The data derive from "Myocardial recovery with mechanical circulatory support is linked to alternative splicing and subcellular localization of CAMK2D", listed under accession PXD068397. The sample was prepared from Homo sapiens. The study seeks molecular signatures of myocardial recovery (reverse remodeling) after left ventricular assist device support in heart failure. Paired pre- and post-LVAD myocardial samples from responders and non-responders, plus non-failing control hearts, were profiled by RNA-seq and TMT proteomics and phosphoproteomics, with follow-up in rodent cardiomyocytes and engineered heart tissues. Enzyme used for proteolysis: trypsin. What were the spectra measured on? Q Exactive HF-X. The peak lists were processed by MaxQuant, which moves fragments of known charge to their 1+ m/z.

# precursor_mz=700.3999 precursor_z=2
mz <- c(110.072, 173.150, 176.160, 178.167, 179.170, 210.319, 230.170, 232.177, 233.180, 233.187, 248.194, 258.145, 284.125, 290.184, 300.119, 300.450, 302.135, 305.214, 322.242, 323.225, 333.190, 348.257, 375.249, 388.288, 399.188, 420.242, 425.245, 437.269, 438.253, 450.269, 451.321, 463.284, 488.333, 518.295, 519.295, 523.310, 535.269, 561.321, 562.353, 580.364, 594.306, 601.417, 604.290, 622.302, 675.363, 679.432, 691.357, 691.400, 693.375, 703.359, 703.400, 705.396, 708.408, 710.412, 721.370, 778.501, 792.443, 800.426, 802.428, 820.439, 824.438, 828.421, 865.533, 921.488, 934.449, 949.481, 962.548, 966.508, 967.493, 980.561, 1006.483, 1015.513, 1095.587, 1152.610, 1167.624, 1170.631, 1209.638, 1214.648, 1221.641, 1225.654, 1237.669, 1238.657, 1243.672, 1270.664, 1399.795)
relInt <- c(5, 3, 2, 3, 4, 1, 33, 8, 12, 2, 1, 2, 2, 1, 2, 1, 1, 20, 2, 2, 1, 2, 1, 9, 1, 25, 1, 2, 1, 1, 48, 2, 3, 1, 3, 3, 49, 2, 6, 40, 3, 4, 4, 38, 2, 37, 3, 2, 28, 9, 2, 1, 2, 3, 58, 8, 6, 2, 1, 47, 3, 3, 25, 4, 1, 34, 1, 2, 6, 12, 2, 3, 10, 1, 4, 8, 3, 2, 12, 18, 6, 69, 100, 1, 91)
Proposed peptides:
1. [+304.2071]-DDSVVEK[+304.2071] [very high]
Chemical formula: C48[13C]14H104N10[15N]4O21
Intensity explained: 60%
Cleavages seen: 6 of 6
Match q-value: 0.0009
Fragment annotation:
  451.32 y(1)
  580.36 y(2)
  679.43 y(3)
  778.50 y(4)
  865.53 y(5)
  980.56 y(6)
  420.24 b(1)
  535.27 b(2)
  622.30 b(3)
  721.37 b(4)
  820.44 b(5)
  949.48 b(6)
  562.35 y(2)-H2O
  962.55 y(6)-H2O
  604.29 b(3)-H2O
  703.36 b(4)-H2O
  802.43 b(5)-H2O
  594.31 a(3)
  693.38 a(4)
  792.44 a(5)
  921.49 a(6)
  691.40 precursor-H2O^2
  1399.80 precursor
  284.13 internal DSV-H2O
  302.14 internal DSV
  305.21 cleaved tag